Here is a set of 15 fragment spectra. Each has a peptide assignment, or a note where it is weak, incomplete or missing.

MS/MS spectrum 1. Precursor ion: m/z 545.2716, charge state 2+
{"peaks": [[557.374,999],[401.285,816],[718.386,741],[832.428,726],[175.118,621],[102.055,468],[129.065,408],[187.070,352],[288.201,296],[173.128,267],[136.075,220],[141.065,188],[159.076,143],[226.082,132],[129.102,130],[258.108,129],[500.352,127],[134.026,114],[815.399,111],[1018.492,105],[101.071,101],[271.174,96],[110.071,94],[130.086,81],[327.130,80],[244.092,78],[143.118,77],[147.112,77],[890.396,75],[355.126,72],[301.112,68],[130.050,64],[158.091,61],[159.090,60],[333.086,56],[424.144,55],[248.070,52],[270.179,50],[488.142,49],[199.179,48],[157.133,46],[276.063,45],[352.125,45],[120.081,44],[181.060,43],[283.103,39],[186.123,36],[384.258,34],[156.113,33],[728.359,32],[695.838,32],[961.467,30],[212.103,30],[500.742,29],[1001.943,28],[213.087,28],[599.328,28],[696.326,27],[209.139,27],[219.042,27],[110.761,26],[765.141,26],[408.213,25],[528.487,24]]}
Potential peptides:
#1 AGEN(deam)C(cam)GVLLR, 0.95
Fragment annotation:
* 101.071 = a2
* 102.055 = immonium E
* 129.065 = b2
* 158.091 = y1-NH3
* 159.076 = internal GE-CO
* 175.118 = y1
* 187.070 = internal GE
* 248.070 = internal N(deam)C(cam)-CO
* 258.108 = b3
* 270.179 = internal GVL
* 271.174 = y2-NH3
* 276.063 = internal N(deam)C(cam)
* 288.201 = y2
* 333.086 = internal N(deam)C(cam)G
* 355.126 = b4-H2O
* 384.258 = y3-NH3
* 401.285 = y3
* 500.352 = y4
* 500.742 = y9-H2O^2
* 557.374 = y5
* 815.399 = y7-NH3
* 832.428 = y7
* 961.467 = y8
* 1018.492 = y9

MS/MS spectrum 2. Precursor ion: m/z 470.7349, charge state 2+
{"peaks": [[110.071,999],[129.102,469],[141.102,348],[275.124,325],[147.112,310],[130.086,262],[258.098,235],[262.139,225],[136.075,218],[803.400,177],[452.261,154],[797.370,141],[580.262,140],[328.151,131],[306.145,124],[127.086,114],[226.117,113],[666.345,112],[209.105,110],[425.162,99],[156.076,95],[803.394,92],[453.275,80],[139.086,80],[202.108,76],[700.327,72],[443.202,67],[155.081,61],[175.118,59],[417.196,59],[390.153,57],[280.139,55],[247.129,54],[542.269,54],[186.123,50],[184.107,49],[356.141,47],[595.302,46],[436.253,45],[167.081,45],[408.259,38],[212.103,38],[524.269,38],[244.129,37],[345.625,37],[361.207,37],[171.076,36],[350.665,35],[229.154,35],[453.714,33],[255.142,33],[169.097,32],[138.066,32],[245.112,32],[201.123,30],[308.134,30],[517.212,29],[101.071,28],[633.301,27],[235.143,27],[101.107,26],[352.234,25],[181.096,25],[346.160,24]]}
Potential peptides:
#1 HHAAYVN(deam)K, 0.99
Fragment annotation:
* 101.107 = immonium K
* 110.071 = immonium H
* 129.102 = y1-H2O
* 130.086 = y1-NH3
* 136.075 = immonium Y
* 147.112 = y1
* 209.105 = b4^2
* 244.129 = y2-H2O
* 245.112 = y2-NH3
* 247.129 = a2
* 262.139 = y2
* 275.124 = b2
* 280.139 = internal HAA
* 306.145 = internal AAY
* 328.151 = b3-H2O
* 346.160 = b3
* 361.207 = y3
* 417.196 = b4
* 443.202 = internal HAAY
* 524.269 = y4
* 580.262 = b5
* 595.302 = y5
* 666.345 = y6
* 803.400 = y7

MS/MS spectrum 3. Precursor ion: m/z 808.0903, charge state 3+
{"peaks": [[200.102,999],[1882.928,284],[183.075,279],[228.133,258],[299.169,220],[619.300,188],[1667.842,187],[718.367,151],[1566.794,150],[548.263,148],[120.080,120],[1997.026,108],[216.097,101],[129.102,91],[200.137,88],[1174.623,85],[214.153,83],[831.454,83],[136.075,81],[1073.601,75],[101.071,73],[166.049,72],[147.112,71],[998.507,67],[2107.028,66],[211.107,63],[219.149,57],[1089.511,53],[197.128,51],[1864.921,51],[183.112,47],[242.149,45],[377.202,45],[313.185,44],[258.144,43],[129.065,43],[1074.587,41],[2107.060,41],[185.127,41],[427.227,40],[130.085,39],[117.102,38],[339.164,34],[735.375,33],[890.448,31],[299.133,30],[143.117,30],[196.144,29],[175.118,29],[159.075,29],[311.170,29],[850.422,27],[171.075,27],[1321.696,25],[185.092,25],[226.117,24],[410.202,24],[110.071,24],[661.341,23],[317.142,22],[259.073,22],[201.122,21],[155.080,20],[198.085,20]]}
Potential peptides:
#1 AQVQISQTGSTFTGK(cam)IVAGNTEK, 0.75
Fragment annotation:
* 101.071 = immonium Q
* 120.080 = immonium F
* 129.065 = internal AG
* 129.102 = y1-H2O
* 130.085 = y1-NH3
* 147.112 = y1
* 159.075 = internal TG
* 183.075 = b2-NH3
* 183.112 = internal IS-H2O
* 198.085 = internal SQ-H2O
* 200.102 = b2
* 200.137 = internal QV-CO
* 201.122 = internal IS
* 214.153 = internal QI-CO
* 216.097 = internal SQ
* 228.133 = internal QV
* 242.149 = internal QI
* 258.144 = y2-H2O
* 299.133 = internal SQT-H2O
* 299.169 = b3
* 317.142 = internal SQT
* 377.202 = y3
* 410.202 = b4-NH3
* 427.227 = b4
* 548.263 = y5
* 619.300 = y6
* 661.341 = y12^2
* 718.367 = y7
* 831.454 = y8
* 998.507 = y19^2
* 1073.601 = y10
* 1174.623 = y11
* 1321.696 = y12
* 1566.794 = y15
* 1667.842 = y16
* 1864.921 = y18-H2O
* 1882.928 = y18
* 2107.060 = y20-NH3

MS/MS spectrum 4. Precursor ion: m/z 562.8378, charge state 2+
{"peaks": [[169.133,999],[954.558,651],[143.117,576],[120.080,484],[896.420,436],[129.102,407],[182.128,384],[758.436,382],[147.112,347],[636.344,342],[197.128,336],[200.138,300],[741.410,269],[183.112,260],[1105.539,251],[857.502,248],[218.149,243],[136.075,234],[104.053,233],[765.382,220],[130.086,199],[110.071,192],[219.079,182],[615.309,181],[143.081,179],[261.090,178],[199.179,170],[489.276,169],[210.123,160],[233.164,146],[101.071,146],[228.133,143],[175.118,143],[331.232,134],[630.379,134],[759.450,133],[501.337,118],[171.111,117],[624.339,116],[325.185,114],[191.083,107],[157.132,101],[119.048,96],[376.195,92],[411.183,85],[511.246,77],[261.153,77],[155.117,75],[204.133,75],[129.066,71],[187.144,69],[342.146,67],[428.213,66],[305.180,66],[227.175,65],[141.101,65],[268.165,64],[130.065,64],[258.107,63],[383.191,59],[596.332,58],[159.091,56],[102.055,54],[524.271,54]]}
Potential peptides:
#1 GLPVQEGIIAK, 0.99
Fragment annotation:
* 101.071 = immonium Q
* 102.055 = immonium E
* 129.102 = y1-H2O
* 130.086 = y1-NH3
* 143.117 = a2
* 147.112 = y1
* 171.111 = b2
* 200.138 = y2-H2O
* 218.149 = y2
* 268.165 = b3
* 325.185 = internal PVQ
* 331.232 = y3
* 428.213 = internal QEGI
* 501.337 = y5
* 511.246 = internal PVQEG
* 624.339 = b6
* 630.379 = y6
* 741.410 = y7-NH3
* 758.436 = y7
* 857.502 = y8
* 954.558 = y9

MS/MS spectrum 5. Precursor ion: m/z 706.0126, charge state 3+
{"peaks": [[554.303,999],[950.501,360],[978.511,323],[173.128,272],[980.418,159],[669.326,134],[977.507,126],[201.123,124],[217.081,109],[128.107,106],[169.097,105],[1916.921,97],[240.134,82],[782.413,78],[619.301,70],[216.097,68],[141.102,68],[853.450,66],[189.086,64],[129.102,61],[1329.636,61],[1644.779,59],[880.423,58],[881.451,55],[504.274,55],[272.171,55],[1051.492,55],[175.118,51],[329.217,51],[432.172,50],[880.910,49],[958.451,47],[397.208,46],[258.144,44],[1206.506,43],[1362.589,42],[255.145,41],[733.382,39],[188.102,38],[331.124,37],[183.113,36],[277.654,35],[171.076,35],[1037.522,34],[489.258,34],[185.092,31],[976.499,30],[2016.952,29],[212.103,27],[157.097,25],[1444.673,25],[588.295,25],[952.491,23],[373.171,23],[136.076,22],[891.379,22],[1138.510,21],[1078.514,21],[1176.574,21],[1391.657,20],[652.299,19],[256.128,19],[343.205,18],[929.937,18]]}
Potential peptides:
#1 VTGVDTVDGNVSPAIDPNAPR, carrying a sodium ion in place of a proton (+21.982 Da) at an undetermined site, 0.90
Fragment annotation:
* 129.102 = internal GV-CO
* 141.102 = internal PA-CO
* 157.097 = internal GV
* 169.097 = internal PA
* 173.128 = a2
* 175.118 = y1
* 183.113 = b2-H2O
* 185.092 = internal SP
* 189.086 = internal DT-CO
* 201.123 = b2
* 212.103 = internal PN
* 217.081 = internal DT
* 240.134 = b3-H2O
* 255.145 = y2-NH3
* 256.128 = internal SPA
* 258.144 = b3
* 272.171 = y2
* 277.654 = y5^2
* 343.205 = y3
* 373.171 = internal TGVD
* 397.208 = internal PAID
* 554.303 = y5
* 652.299 = y6-NH3
* 669.326 = y6
* 782.413 = y7
* 853.450 = y8
* 929.937 = y18^2
* 950.501 = y9
* 958.451 = y19^2
* 980.418 = b10
* 1037.522 = y10
* 1444.673 = y14
* 1644.779 = y16
* 2016.952 = y20

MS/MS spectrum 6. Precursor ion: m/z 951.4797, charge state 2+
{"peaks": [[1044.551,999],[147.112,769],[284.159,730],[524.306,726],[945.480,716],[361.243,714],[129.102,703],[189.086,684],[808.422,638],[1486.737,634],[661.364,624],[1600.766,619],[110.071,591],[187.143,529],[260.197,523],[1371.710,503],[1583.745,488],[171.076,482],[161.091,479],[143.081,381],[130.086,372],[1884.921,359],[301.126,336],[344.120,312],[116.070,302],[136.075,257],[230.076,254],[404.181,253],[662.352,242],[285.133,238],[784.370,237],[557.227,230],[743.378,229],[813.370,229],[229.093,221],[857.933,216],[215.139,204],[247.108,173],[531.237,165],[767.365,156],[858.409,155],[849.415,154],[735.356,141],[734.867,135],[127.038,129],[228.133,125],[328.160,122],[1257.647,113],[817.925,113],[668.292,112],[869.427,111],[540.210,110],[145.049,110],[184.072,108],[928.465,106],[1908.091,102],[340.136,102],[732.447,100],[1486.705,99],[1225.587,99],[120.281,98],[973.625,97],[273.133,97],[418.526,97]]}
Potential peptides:
#1 STINN(deam)NNVVHFHYTLK, 0.90
#2 STIN(deam)NNNVVHFHYTLK, 0.05
The fragments leave the site open.
Fragment annotation (top candidate):
* 110.071 = immonium H
* 129.102 = y1-H2O
* 130.086 = y1-NH3
* 136.075 = immonium Y
* 147.112 = y1
* 161.091 = a2
* 171.076 = b2-H2O
* 187.143 = internal TI-CO
* 189.086 = b2
* 215.139 = internal TI
* 228.133 = internal IN
* 229.093 = internal NN
* 230.076 = internal NN(deam)
* 260.197 = y2
* 273.133 = internal HY-CO
* 284.159 = b3-H2O
* 285.133 = internal HF
* 301.126 = internal HY
* 328.160 = internal NNV
* 344.120 = internal NN(deam)N
* 361.243 = y3
* 524.306 = y4
* 531.237 = b5
* 661.364 = y5
* 734.867 = y12-H2O^2
* 735.356 = y12-NH3^2
* 808.422 = y6
* 813.370 = b14-NH3^2
* 869.427 = b15-H2O^2
* 928.465 = y7-NH3
* 945.480 = y7
* 1044.551 = y8
* 1371.710 = y11
* 1486.737 = y12
* 1583.745 = y13-NH3
* 1600.766 = y13

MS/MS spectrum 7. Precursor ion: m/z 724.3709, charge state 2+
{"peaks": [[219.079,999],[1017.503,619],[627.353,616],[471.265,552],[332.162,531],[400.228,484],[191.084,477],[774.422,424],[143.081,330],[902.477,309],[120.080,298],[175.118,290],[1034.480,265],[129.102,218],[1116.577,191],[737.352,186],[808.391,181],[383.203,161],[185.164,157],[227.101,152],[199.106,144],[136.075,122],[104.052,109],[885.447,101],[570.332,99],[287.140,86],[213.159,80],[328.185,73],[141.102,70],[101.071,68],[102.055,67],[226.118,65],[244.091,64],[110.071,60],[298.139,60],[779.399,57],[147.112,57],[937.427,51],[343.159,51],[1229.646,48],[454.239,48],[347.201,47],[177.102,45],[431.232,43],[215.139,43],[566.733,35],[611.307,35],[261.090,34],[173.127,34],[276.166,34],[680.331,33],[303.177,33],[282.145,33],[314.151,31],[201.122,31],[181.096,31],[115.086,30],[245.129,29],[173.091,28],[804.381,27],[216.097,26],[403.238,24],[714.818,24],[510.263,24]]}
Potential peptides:
#1 SMLVN(deam)QFGVAPQR, 0.99
Fragment annotation:
* 101.071 = immonium Q
* 104.052 = immonium M
* 120.080 = immonium F
* 175.118 = y1
* 185.164 = internal LV-CO
* 191.084 = a2
* 213.159 = internal LV
* 216.097 = internal N(deam)Q-CO
* 219.079 = b2
* 226.118 = internal PQ
* 244.091 = internal N(deam)Q
* 245.129 = internal ML
* 303.177 = y2
* 314.151 = b3-H2O
* 328.185 = internal LVN(deam)
* 332.162 = b3
* 343.159 = internal VN(deam)Q
* 383.203 = y3-NH3
* 400.228 = y3
* 403.238 = a4
* 431.232 = b4
* 454.239 = y4-NH3
* 471.265 = y4
* 570.332 = y5
* 627.353 = y6
* 774.422 = y7
* 885.447 = y8-NH3
* 902.477 = y8
* 1017.503 = y9
* 1116.577 = y10
* 1229.646 = y11

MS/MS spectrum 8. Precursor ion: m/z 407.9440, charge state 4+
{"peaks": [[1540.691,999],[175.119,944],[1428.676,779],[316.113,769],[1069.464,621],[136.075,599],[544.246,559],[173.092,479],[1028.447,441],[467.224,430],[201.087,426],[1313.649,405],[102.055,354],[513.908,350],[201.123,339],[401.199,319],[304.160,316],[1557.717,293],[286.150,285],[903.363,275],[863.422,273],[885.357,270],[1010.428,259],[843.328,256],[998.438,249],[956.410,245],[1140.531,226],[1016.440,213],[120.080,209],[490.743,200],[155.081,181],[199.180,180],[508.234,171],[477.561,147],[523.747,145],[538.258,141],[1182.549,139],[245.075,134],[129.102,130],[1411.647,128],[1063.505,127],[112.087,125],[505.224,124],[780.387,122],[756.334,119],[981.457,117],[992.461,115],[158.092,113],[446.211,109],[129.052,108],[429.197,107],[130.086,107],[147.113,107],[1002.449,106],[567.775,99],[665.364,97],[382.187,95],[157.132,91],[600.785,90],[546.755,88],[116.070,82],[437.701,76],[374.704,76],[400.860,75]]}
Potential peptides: not identified

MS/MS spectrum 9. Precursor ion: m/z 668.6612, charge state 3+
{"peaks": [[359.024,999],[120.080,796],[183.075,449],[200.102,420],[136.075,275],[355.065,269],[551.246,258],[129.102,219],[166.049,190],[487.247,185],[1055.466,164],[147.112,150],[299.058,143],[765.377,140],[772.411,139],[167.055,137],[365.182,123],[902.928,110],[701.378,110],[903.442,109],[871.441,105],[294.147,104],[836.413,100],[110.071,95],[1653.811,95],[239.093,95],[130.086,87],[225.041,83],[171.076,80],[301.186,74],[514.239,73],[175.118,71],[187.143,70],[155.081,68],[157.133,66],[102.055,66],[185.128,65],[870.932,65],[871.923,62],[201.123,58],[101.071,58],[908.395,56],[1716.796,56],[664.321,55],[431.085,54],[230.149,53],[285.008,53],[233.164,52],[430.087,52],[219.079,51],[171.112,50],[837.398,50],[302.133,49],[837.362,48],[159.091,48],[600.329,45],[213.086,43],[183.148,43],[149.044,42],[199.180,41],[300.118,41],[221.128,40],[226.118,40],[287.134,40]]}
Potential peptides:
#1 AQSTEALNAFIATIGEAM(ox)K, carrying a sodium ion in place of a proton (+21.982 Da) at an undetermined site, 0.90
Fragment annotation:
* 101.071 = immonium Q
* 102.055 = immonium E
* 120.080 = immonium F
* 129.102 = y1-H2O
* 130.086 = y1-NH3
* 147.112 = y1
* 183.075 = b2-NH3
* 200.102 = b2
* 230.149 = y2-CH4SO
* 287.134 = b3
* 294.147 = y2
* 301.186 = y3-CH4SO
* 365.182 = y3
* 487.247 = y5-CH4SO
* 551.246 = y5
* 600.329 = y6-CH4SO
* 664.321 = y6
* 701.378 = y7-CH4SO
* 765.377 = y7
* 772.411 = y8-CH4SO
* 836.413 = y8
* 837.362 = b8
* 870.932 = y17-CH4SO^2
* 871.441 = y17-CH4SO^2 iso1
* 902.928 = y17^2
* 908.395 = b9
* 1055.466 = b10

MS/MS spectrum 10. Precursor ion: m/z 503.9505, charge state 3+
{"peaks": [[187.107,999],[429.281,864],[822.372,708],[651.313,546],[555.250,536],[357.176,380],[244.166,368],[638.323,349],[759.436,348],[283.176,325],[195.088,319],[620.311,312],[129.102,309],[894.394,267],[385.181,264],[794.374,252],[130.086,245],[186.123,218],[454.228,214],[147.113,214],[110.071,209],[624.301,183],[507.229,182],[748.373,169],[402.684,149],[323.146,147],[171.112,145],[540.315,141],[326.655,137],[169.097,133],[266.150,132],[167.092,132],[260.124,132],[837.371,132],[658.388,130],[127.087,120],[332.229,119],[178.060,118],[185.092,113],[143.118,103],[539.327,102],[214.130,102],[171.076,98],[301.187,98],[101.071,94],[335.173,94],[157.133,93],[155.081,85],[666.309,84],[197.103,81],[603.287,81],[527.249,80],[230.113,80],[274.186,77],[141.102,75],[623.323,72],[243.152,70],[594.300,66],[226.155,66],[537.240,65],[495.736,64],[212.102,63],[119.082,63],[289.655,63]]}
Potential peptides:
#1 GHQTTLITTQPK(cam)K, 0.90
Fragment annotation:
* 101.071 = immonium Q
* 110.071 = immonium H
* 129.102 = y1-H2O
* 130.086 = y1-NH3
* 147.113 = y1
* 167.092 = a2
* 195.088 = b2
* 323.146 = b3
* 332.229 = y2
* 429.281 = y3
* 507.229 = b5-H2O
* 539.327 = y4-H2O
* 540.315 = y4-NH3
* 620.311 = b6-H2O
* 638.323 = b6
* 658.388 = y5
* 759.436 = y6

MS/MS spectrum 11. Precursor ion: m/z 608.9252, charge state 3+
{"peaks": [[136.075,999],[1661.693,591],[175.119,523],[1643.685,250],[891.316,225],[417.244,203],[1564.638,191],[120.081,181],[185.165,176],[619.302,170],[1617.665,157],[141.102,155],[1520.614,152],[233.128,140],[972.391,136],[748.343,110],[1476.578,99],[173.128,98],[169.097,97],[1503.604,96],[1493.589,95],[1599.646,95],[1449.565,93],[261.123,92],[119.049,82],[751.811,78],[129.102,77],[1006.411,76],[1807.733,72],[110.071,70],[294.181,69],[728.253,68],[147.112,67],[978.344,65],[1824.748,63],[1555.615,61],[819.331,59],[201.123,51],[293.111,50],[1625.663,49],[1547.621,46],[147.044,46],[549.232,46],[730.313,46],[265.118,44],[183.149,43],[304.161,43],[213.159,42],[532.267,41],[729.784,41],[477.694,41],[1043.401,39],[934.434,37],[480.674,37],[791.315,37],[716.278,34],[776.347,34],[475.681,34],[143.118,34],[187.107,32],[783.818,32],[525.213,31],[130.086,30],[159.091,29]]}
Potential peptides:
#1 YPAGTTFDSVESDLER plus a calcium ion in place of two protons (+37.947 Da), site not determined, 0.90
Fragment annotation:
* 120.081 = immonium F
* 136.075 = immonium Y
* 141.102 = internal PA-CO
* 169.097 = internal PA
* 175.119 = y1
* 187.107 = internal SV
* 233.128 = a2
* 261.123 = b2
* 304.161 = y2
* 417.244 = y3
* 532.267 = y4
* 619.302 = y5
* 748.343 = y6
* 891.316 = b8
* 934.434 = y8
* 978.344 = b9
* 1476.578 = y13-NH3
* 1493.589 = y13
* 1503.604 = b14-H2O
* 1547.621 = y14-NH3
* 1564.638 = y14
* 1643.685 = y15-H2O
* 1661.693 = y15
* 1824.748 = p

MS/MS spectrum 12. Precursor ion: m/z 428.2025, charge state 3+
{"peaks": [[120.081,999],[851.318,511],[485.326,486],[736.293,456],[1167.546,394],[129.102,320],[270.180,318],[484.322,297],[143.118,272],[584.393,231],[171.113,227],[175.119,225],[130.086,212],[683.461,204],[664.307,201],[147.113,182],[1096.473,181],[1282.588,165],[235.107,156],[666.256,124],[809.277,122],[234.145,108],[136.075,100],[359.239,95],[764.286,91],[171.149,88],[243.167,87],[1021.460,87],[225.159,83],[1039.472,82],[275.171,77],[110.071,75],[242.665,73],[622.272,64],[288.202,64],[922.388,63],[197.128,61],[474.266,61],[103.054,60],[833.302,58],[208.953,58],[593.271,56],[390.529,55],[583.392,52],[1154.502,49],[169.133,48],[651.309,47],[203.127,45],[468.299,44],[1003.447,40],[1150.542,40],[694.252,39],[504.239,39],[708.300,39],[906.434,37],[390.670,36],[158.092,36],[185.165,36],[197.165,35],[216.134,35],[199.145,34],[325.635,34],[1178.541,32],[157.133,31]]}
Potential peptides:
#1 DGNQGLLDVVSK, carrying a calcium ion in place of two protons (+37.947 Da) at an undetermined site, 0.30
Fragment annotation:
* 129.102 = y1-H2O
* 130.086 = y1-NH3
* 147.113 = y1
* 216.134 = y2-H2O
* 234.145 = y2
* 833.302 = b8-H2O
* 851.318 = b8
* 1150.542 = y11-NH3
* 1167.546 = y11
* 1282.588 = p

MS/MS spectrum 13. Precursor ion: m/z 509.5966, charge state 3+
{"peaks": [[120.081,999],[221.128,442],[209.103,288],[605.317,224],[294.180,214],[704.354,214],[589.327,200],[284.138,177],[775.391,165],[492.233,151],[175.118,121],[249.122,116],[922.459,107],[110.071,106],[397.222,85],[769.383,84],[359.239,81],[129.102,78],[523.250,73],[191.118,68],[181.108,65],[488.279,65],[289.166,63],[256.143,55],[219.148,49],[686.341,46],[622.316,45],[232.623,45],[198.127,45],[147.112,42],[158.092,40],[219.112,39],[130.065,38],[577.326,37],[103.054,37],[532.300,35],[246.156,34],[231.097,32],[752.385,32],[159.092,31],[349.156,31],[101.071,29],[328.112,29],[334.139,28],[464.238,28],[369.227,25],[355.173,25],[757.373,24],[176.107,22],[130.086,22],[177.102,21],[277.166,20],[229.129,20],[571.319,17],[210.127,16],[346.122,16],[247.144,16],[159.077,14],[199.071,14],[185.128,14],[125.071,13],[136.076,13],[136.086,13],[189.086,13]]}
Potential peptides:
#1 HAPWIFADTEIAR, 0.99
Fragment annotation:
* 110.071 = immonium H
* 120.081 = immonium F
* 158.092 = y1-NH3
* 159.092 = immonium W
* 175.118 = y1
* 181.108 = a2
* 185.128 = internal IA
* 191.118 = internal FA-CO
* 209.103 = b2
* 219.112 = internal FA
* 229.129 = y2-NH3
* 231.097 = internal TE
* 246.156 = y2
* 256.143 = internal PW-CO
* 284.138 = internal PW
* 328.112 = internal DTE-H2O
* 334.139 = internal FAD
* 346.122 = internal DTE
* 355.173 = internal APW
* 359.239 = y3
* 397.222 = internal PWI
* 464.238 = a4
* 488.279 = y4
* 492.233 = b4
* 571.319 = y5-H2O
* 577.326 = a5
* 589.327 = y5
* 605.317 = b5
* 686.341 = y6-H2O
* 704.354 = y6
* 752.385 = b6
* 757.373 = y7-H2O
* 775.391 = y7
* 922.459 = y8

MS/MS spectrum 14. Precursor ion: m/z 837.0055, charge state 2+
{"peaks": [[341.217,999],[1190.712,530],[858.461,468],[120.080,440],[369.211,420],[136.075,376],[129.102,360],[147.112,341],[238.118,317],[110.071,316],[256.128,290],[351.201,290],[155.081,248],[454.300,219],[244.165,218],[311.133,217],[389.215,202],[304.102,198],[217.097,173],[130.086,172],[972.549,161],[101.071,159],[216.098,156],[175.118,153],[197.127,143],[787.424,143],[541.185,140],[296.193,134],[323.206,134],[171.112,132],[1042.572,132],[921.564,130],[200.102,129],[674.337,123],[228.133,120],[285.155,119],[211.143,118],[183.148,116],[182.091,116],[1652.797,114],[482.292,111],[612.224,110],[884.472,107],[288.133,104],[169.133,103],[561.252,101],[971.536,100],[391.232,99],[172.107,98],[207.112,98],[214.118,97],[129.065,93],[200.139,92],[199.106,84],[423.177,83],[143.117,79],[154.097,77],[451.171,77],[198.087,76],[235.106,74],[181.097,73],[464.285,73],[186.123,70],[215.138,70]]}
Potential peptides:
#1 LPGTLPTAPVVITAPPK selected as M+1, 0.90
Fragment annotation:
* 129.102 = y1-H2O
* 130.086 = y1-NH3
* 147.112 = y1
* 183.148 = a2
* 211.143 = b2
* 238.118 = internal PGT-H2O
* 244.165 = y2
* 256.128 = internal PGT
* 296.193 = internal PVV
* 323.206 = y3-H2O
* 341.217 = y3
* 351.201 = b4-H2O
* 369.211 = b4
* 454.300 = a5
* 464.285 = b5-H2O
* 482.292 = b5
* 921.564 = y9
* 1190.712 = y12

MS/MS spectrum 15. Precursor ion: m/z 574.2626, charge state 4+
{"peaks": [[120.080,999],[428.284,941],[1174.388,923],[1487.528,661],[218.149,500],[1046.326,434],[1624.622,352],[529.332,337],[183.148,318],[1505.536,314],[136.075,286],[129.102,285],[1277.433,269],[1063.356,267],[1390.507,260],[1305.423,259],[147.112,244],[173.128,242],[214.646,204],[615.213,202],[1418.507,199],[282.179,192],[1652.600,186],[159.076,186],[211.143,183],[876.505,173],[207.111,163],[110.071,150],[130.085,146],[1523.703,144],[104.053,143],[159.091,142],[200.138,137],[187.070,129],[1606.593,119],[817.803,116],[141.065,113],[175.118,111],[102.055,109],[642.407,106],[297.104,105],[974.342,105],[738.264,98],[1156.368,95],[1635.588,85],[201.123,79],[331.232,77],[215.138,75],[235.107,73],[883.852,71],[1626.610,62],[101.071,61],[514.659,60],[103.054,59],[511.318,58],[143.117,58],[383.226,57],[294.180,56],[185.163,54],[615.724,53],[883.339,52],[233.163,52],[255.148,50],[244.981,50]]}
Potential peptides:
#1 GEGESQAYADQMLSFLTPIAK plus a calcium ion in place of two protons (+37.947 Da), site not determined, 0.90
Fragment annotation:
* 101.071 = immonium Q
* 102.055 = immonium E
* 104.053 = immonium M
* 120.080 = immonium F
* 129.102 = y1-H2O
* 130.085 = y1-NH3
* 136.075 = immonium Y
* 147.112 = y1
* 159.076 = a2
* 183.148 = internal PI-CO
* 187.070 = b2
* 200.138 = y2-H2O
* 201.123 = y2-NH3
* 207.111 = internal AY-CO
* 211.143 = internal PI
* 214.646 = y4^2
* 215.138 = internal LT
* 218.149 = y2
* 235.107 = internal AY
* 282.179 = internal PIA
* 331.232 = y3
* 383.226 = internal TPIA
* 428.284 = y4
* 511.318 = y5-H2O
* 529.332 = y5
* 642.407 = y6
* 876.505 = y8
* 1046.326 = b10
* 1156.368 = b11-H2O
* 1174.388 = b11
* 1277.433 = a12
* 1305.423 = b12
* 1390.507 = a13
* 1418.507 = b13
* 1487.528 = b14-H2O
* 1505.536 = b14
* 1624.622 = a15
* 1635.588 = b15-NH3
* 1652.600 = b15

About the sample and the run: The peptides result from digestion with trypsin. Mass spectrometer used: Q Exactive. The peak lists were processed by MaxQuant, which moves fragments of known charge to their 1+ m/z.